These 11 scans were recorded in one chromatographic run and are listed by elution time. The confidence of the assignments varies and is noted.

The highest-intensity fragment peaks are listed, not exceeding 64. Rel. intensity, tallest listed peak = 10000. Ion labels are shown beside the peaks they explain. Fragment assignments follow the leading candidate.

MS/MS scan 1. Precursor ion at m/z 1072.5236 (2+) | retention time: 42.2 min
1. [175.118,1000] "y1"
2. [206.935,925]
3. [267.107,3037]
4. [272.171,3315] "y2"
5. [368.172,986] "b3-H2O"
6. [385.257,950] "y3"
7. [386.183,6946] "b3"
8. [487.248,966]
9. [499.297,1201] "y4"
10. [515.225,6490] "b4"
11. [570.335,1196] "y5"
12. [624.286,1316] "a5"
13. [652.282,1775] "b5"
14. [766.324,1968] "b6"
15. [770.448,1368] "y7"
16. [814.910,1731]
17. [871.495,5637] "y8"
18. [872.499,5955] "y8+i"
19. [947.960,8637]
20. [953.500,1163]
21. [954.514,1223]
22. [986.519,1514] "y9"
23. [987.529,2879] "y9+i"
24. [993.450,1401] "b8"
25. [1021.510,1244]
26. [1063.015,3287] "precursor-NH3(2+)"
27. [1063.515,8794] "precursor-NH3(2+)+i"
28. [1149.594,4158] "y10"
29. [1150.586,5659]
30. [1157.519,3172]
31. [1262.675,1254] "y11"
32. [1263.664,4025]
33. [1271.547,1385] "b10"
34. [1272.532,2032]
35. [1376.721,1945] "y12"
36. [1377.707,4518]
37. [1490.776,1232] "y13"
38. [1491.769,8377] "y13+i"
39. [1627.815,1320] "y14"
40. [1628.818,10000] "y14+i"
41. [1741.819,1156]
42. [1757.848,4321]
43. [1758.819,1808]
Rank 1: TFHEHNNLYDTSLANLPR with an M+2 precursor
Estimated probability: 99%
Could also be: none in contention
Matched intensity: 66%
Neutral mass: 2143.033 Da (M+2 peak)

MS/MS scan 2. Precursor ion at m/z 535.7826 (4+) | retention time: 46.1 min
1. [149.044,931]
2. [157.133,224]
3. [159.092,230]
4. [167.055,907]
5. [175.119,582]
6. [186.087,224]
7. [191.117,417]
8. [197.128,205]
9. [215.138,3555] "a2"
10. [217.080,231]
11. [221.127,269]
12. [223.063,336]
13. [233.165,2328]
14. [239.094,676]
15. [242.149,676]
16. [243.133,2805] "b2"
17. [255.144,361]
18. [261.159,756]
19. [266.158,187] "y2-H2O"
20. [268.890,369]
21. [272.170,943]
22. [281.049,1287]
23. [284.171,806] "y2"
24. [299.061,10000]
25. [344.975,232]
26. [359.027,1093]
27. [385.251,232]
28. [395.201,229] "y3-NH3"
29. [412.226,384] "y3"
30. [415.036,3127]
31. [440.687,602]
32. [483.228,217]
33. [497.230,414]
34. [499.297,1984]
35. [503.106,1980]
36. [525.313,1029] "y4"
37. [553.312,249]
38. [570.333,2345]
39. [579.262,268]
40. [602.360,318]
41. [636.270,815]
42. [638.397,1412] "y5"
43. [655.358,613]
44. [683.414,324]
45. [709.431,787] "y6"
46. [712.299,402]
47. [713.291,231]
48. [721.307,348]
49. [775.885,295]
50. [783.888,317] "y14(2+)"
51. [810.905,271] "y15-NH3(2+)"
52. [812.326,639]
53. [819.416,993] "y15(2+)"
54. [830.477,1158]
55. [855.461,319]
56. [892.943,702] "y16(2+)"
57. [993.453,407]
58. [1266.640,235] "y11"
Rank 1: IELFAN[Deamidated]GKDEANQALLQHK
Estimated probability: 95%
Could also be: none in contention
Precursor mass error: +2.5 ppm
Matched intensity: 25%
Neutral mass: 2139.101 Da

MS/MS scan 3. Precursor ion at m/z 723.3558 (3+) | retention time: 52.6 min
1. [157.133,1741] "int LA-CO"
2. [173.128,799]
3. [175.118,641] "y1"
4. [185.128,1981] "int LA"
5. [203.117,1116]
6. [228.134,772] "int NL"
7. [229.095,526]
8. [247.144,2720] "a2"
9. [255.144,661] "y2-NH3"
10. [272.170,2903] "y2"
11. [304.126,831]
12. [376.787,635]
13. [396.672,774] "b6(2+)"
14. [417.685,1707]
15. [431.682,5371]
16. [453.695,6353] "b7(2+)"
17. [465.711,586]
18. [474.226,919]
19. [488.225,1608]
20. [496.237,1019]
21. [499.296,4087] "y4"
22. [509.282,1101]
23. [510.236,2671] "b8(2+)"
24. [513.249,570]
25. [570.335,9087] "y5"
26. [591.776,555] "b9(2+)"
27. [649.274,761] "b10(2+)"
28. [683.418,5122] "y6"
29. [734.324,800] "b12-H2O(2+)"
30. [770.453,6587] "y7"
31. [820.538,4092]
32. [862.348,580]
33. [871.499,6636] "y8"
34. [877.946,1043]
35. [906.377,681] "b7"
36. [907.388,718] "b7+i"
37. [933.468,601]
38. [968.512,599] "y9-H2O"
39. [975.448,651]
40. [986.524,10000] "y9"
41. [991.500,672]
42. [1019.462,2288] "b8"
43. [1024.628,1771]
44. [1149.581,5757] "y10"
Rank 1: [Delta:H(2)C(2)]-TFHEHNNLYDTSLANLPR
Estimated probability: 55%
Could also be: none in contention
Neutral mass: 2167.046 Da

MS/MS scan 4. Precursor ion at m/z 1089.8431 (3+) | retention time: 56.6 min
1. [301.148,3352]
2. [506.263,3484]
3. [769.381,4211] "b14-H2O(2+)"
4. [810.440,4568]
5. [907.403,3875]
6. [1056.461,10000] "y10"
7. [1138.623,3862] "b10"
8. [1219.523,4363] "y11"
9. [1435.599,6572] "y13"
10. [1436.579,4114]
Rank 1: NRPLSEISQISNDTYISEYSTDGNNSSFK with an M+1 precursor
Estimated probability: 60%
Could also be: none in contention
Neutral mass: 3266.507 Da (M+1 peak)

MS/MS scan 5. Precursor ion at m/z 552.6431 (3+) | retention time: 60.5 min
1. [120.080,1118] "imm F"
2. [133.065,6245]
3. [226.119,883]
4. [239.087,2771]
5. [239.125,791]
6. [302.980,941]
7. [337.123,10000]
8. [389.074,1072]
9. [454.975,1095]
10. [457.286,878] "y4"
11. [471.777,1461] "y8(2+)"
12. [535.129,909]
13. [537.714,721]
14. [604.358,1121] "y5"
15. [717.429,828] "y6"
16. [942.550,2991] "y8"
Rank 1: LN[Deamidated]GSLLDPQLFGKPR
Estimated probability: 85%
Could also be: none in contention
Precursor mass error: +1.9 ppm
Matched intensity: 25%
Neutral mass: 1654.907 Da

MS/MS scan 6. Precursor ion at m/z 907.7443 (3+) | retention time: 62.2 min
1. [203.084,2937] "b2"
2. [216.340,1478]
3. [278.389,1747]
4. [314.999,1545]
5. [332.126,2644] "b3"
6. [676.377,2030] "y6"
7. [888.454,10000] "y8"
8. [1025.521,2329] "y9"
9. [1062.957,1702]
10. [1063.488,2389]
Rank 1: AMEYTYGLESTNGFMHPDGPVTFR with an M+1 precursor
Estimated probability: 50%
Could also be: AMEYTYGLESTN[Deamidated]GFMHPDGPVTFR, 10%
Neutral mass: 2720.211 Da (M+1 peak)

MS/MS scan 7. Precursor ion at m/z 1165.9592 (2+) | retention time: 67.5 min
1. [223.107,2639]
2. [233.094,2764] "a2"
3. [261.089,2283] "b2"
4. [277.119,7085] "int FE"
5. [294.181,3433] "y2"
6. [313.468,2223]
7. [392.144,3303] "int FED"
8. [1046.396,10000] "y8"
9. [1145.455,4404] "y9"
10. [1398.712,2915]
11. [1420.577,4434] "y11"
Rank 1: EMFEDEEFQVDEDDYDFK with an M+1 precursor
Estimated probability: 90%
Could also be: none in contention
Matched intensity: 83%
Neutral mass: 2329.904 Da (M+1 peak)

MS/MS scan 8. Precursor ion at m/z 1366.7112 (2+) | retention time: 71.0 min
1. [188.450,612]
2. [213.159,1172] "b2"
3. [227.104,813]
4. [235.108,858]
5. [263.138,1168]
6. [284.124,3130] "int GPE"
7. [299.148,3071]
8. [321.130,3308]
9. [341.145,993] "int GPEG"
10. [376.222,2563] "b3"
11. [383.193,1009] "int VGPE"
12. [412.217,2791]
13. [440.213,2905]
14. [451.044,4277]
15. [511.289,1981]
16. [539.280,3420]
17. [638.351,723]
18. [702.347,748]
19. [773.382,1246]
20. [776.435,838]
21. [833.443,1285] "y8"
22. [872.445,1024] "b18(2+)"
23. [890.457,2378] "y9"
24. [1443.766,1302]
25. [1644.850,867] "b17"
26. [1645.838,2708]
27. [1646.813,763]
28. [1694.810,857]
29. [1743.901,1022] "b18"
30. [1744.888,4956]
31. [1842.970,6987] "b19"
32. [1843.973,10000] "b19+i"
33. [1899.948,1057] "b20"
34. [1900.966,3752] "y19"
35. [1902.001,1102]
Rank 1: VLYLGAASGTSVSHVSDVVGPEGVVYAV
Estimated probability: 90%
Could also be: none in contention
Precursor mass error: +0.4 ppm
Matched intensity: 48%
Neutral mass: 2731.408 Da

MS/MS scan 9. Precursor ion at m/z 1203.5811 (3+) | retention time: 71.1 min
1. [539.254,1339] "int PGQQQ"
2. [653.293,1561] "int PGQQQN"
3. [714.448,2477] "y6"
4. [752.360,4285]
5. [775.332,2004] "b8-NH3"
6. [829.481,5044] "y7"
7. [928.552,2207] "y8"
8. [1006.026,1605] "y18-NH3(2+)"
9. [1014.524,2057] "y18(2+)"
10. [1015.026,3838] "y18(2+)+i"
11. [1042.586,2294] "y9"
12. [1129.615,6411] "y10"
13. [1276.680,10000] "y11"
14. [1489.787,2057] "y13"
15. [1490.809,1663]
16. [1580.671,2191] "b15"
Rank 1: FVTDSNGAQQSTTENPGQQQNVFSNVDLNNLLK with an M+1 precursor
Estimated probability: 85%
Could also be: none in contention
Matched intensity: 88%
Neutral mass: 3607.721 Da (M+1 peak)

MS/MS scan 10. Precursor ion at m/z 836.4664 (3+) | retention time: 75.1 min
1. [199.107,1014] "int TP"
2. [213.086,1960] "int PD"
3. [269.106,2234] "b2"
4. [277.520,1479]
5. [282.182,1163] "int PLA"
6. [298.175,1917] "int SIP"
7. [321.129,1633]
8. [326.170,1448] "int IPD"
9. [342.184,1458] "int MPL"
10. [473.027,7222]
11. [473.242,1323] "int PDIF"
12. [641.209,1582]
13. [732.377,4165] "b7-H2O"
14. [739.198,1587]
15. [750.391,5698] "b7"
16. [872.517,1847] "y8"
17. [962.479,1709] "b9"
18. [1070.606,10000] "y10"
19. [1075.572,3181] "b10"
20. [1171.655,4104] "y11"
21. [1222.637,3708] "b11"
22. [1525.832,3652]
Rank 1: HMPLASIPDIFITPTPVVTISEK with an M+1 precursor
Estimated probability: 90%
Could also be: none in contention
Matched intensity: 73%
Neutral mass: 2506.377 Da (M+1 peak)

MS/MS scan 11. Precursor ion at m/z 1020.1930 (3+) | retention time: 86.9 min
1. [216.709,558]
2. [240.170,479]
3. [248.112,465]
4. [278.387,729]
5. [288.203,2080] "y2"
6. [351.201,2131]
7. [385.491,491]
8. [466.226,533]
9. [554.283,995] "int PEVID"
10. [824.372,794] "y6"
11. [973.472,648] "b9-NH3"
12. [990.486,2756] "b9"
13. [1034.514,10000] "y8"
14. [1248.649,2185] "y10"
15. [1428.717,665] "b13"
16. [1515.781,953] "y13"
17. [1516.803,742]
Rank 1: LYN[Deamidated]GNLSNIPEVIDPGITIPIYEEDIR
Estimated probability: 65%
Could also be: LYNGN[Deamidated]LSNIPEVIDPGITIPIYEEDIR, 15%; LYNGNLSN[Deamidated]IPEVIDPGITIPIYEEDIR, 10%
Neutral mass: 3057.557 Da

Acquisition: The material is from Saccharomyces cerevisiae. The study tests whether N-terminal acetyltransferases NatA, NatB and NatC bind translating ribosomes that make specific sets of proteins, especially mitochondrial precursors for NatC. Protein A-tagged catalytic subunits (Ard1p, Nat3p, Mak3p) were immunoprecipitated by selective translating ribosome affinity purification, with an untagged strain as control. Co-purified proteins were identified by label-free LC-MS/MS in two independent experiments. Experimental condition: strain: BY4741; material: cells; genotype: NAT3-protein A tagged; treatment: bait Nat3p (NatB); extract: IgG affinity purification of translating ribosomes (sel-TRAP). The proteins underwent trypsin digestion. Fragment spectra were generated by HCD and measured on Q Exactive.